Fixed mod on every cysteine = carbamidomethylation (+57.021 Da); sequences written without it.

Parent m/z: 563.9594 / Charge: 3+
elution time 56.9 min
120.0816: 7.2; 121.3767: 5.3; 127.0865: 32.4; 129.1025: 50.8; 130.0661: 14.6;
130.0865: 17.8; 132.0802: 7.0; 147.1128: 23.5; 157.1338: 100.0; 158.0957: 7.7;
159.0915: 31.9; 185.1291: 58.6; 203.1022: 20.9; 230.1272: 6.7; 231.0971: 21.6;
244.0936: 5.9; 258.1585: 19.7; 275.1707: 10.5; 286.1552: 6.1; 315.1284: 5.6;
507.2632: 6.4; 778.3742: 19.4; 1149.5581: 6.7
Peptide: ALVWAGDAKGDVTMGAK
ID confidence: highly likely
Chemical formula: C74H120N20O23S
Calculated monoisotopic mass: 1688.8556 Da
Mass error: +0.5 ppm
Share of listed intensity explained: 75%
Bonds covered: 6 of 16
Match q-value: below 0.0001
Measured neutral mass: 1688.856 Da
Marked peaks:
y1 +K	147.1128
y3 +GA	275.1707
y5 +TM	507.2632
y8 +GDV	778.3742
y12	1149.5581
b2 +AL	185.1291
y1-H2O	129.1025
y1-NH3	130.0865
a2	157.1338
internal AGD	244.0936
internal VW-CO	258.1585
internal VW	286.1552
internal AGDA	315.1284
imm(W)	159.0915

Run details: The sample originates from Microbacterium sp. LEw-1055. Sample conditions: strain: Viu22. Digestion: trypsin. Analysis was carried out on Q Exactive HF.